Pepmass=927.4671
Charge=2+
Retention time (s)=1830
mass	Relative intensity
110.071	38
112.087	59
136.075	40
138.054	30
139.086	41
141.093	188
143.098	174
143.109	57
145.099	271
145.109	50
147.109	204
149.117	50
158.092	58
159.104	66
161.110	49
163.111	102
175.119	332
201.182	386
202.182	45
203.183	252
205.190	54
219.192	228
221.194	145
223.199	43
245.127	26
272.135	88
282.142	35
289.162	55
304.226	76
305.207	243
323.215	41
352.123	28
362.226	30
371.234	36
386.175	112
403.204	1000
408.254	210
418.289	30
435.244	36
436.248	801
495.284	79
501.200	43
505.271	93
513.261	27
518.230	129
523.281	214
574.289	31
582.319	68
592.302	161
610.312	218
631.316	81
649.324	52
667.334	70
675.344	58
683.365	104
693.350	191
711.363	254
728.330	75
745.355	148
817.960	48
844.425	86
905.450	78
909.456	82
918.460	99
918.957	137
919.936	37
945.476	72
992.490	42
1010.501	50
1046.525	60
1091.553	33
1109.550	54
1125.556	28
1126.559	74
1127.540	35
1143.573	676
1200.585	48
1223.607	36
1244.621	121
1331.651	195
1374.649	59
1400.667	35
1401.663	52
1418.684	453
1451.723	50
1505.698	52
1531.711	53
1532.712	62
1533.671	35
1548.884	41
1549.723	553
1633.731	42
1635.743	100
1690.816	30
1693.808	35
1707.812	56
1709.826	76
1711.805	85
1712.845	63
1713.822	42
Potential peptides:
1. [iTRAQ8plex]-MSSTPTTVNLDNNR (confidence 99%)
PTMs: an iTRAQ 8-plex tag on the N-terminus
Chemical formula: C68[13C]7H128N23[15N]O28S
Mass error: -3.2 ppm
Bonds covered: 13 of 13
Cleavage: one end was not made by the enzyme
Residues the ladder does not order: none
Fragment annotation:
112.087: imm(R-17)
158.092: y1-17
175.119: y1
272.135: y2-17
289.162: y2
386.175: y3-17
403.204: y3
408.254: a1
436.248: b1
495.284: a2
501.200: y4-17
505.271: b2-18
513.261: int PTTVN
518.230: y4
523.281: b2
582.319: a3
592.302: b3-18
610.312: b3
631.316: y5
683.365: a4
693.350: b4-18
711.363: b4
728.330: y6-17
745.355: y6
844.425: y7
909.456: b6
918.460: p-18^2+
918.957: p-17^2+
945.476: y8
992.490: b7-18
1010.501: b7
1046.525: y9
1091.553: b8-18
1125.556: y10-18
1126.559: y10-17
1143.573: y10
1223.607: b9
1244.621: y11
1331.651: y12
1400.667: y13-18
1401.663: y13-17
1418.684: y13
1451.723: b11

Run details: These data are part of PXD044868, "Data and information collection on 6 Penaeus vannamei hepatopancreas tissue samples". The biological material was derived from Penaeus vannamei. The sample was digested using trypsin. MS instrument: Q Exactive HF.